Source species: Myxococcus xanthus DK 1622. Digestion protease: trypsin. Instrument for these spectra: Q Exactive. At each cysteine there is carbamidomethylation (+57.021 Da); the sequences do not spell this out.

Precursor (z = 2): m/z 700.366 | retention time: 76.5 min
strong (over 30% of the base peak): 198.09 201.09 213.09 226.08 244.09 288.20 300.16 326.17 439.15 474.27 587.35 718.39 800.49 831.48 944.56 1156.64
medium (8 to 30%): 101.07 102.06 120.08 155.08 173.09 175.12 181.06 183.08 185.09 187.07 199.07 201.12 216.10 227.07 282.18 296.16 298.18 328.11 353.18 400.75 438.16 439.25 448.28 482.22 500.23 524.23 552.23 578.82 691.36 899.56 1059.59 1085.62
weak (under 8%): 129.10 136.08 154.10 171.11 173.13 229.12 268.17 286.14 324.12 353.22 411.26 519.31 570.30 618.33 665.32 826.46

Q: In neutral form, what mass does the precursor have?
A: Applying (m/z − 1.00728) × 2 yields 1398.717 Da.

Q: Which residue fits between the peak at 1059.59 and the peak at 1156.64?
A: Peak-to-peak difference 97.05; matches proline (P), residue mass 97.05.

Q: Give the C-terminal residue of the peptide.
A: Arginine, R.

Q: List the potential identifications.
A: QDPDIIMIGEIR - confident, 99%

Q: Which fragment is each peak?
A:
y1 +R	175.12
y2 +I	288.20
y4 +GE	474.27
y5 +I	587.35
y6 +M	718.39
y7 +I	831.48
y8 +I	944.56
y9 +D	1059.59
y10 +P	1156.64
y10(2+)	578.82
b2 +QD	244.09
b2-H2O	226.08
b2-NH3	227.07
b3-NH3	324.12
b4-H2O	438.16
b4-NH3	439.15
b5-NH3	552.23
b6-NH3	665.32
a1	101.07
a2	216.10
precursor-H2O(2+)	691.36
internal IG	171.11
internal DP-CO	185.09
internal GE	187.07
internal DI-CO	201.12
internal DP	213.09
internal DI	229.12
internal IGE	300.16
internal PDI	326.17
internal DPD	328.11
internal PDII	439.25
internal PDIIM	570.30
imm(E)	102.06
Another precursor seems to contribute: EALGEVPALASLTK [z=2] - b2 201.09, y4 448.28, b5 500.23, y5 519.31, y8 800.49, y9 899.56, y11 1085.62